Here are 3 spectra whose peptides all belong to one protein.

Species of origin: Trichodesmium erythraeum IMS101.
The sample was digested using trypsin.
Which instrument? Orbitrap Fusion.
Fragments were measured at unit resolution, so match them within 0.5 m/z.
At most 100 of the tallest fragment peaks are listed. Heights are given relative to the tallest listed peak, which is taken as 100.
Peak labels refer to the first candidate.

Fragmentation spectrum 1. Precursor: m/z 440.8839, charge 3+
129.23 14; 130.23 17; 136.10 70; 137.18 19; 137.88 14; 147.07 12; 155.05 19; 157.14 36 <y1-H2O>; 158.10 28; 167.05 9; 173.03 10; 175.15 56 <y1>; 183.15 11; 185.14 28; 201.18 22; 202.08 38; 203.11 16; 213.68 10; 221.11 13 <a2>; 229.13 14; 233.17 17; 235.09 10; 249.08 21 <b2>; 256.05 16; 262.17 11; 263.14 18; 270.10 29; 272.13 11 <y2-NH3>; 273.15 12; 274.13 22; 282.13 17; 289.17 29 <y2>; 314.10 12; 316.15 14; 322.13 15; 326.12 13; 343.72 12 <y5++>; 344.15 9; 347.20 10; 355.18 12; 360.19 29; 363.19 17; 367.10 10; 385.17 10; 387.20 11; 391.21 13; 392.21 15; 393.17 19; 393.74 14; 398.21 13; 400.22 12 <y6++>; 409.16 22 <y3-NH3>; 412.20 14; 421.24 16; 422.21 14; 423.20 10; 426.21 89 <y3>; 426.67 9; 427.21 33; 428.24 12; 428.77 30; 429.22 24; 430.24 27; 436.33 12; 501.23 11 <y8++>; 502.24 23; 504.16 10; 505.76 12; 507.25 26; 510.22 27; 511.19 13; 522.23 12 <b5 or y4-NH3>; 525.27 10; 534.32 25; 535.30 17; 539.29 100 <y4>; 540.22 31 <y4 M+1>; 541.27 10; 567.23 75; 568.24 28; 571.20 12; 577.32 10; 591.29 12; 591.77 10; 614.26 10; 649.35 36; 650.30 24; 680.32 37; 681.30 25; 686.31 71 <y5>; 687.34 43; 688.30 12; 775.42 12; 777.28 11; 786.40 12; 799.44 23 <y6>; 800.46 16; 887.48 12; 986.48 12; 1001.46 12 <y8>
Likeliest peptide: M[+15.9949]TASDLFLHNR (high, 99%)

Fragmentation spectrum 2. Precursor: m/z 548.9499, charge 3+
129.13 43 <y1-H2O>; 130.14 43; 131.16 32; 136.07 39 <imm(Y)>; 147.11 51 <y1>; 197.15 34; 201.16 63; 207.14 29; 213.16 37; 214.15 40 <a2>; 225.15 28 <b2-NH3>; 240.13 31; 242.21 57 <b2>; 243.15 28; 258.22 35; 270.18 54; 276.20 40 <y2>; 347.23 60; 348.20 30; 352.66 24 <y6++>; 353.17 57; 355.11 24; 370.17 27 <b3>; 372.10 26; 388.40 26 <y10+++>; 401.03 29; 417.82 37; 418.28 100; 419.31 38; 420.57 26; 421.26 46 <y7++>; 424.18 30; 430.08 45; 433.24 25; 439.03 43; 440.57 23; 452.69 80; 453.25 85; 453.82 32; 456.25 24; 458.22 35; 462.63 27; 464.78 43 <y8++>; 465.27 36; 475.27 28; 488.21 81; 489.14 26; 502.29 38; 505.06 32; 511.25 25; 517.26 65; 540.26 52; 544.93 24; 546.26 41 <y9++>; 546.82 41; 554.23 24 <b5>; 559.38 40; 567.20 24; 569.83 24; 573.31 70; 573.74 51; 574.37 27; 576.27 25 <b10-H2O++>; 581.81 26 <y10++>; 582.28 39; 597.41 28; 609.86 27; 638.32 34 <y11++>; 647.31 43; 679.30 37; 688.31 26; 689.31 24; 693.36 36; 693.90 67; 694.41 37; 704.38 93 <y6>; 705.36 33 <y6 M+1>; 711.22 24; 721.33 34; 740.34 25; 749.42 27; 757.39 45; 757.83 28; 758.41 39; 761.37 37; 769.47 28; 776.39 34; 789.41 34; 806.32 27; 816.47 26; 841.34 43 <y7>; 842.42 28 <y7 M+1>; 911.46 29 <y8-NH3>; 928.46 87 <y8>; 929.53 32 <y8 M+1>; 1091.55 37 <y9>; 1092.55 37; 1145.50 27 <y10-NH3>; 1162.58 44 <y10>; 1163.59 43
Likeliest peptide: IQQLAYSHNNSLEK (high, 99%)

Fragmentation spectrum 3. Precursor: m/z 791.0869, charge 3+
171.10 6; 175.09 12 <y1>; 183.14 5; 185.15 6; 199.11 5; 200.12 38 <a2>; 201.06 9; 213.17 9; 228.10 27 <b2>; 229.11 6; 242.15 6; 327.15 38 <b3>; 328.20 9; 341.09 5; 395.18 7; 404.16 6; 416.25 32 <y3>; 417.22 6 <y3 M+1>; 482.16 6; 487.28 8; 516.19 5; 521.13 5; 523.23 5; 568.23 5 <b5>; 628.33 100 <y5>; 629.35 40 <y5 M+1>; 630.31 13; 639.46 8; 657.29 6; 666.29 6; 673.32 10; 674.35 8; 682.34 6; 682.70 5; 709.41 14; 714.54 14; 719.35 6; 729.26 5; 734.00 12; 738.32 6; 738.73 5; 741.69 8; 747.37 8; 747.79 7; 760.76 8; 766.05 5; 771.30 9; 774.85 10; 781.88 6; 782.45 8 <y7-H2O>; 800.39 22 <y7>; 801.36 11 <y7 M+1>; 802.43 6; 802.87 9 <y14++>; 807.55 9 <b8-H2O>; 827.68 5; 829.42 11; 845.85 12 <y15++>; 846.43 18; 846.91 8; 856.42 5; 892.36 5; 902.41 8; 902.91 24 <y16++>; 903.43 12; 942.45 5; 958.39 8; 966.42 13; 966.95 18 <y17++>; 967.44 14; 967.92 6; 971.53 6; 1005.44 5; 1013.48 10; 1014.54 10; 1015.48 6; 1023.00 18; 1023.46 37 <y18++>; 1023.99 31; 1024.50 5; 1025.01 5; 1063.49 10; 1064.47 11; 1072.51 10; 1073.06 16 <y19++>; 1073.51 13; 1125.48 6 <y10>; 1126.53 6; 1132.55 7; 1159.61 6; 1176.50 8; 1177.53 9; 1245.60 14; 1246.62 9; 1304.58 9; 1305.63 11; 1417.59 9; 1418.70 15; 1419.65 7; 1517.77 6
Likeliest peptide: NLVLQISGHQRPLDGDPDLQR (high, 99%)

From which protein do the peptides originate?
Phosphoenolpyruvate carboxylase (ppc, Q117S5).

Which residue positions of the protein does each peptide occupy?
MTASDLFLHNR (21-31), IQQLAYSHNNSLEK (113-126), NLVLQISGHQRPLDGDPDLQR (956-976).

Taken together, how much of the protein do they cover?
Of 1038 residues, they cover 46 (4%).